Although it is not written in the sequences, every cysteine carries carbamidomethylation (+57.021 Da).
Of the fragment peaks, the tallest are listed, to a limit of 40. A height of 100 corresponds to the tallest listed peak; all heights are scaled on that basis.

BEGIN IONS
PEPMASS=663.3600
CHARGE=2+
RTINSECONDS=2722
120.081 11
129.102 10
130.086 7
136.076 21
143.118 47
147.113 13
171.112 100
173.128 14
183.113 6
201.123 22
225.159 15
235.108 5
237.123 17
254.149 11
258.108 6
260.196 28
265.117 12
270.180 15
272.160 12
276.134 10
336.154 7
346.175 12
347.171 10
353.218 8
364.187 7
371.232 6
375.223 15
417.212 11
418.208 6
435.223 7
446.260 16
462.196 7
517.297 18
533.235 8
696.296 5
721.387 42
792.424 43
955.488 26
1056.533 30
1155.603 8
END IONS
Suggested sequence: VAVTYAGFAADLK [0.99]
Theoretical neutral mass: 1324.7027 Da | Mass error: +2.1 ppm | Share of listed intensity explained: 92% | Backbone bonds with an ion: 10 of 12 | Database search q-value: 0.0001
Fragment annotation: b2 at 171.112; a2 at 143.118; y8 at 792.424; y7 at 721.387; y10 at 1056.533; y2 at 260.196; y9 at 955.488; int(VT) at 201.123; imm. Y at 136.076; y5 at 517.297; int(TY-CO) at 237.123; y4 at 446.260; b3 at 270.180; y3 at 375.223; int(VT-CO) at 173.128; y1 at 147.113; int(VTY-H2O) at 346.175; int(AVT) at 272.160; int(TY) at 265.117; int(AVT-H2O) at 254.149; imm. F at 120.081; int(AGFA) at 347.171; int(AGF) at 276.134; y1-H2O at 129.102; b4-H2O at 353.218; y11 at 1155.603; int(AVTY) at 435.223; int(VTY) at 364.187; int(TYA) at 336.154; y1-NH3 at 130.086; b4 at 371.232; int(AAD) at 258.108; int(VT-H2O) at 183.113; int(YA) at 235.108

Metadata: The proteins had been digested by trypsin. Mass spectrometer: Q Exactive. Fragmentation method: HCD.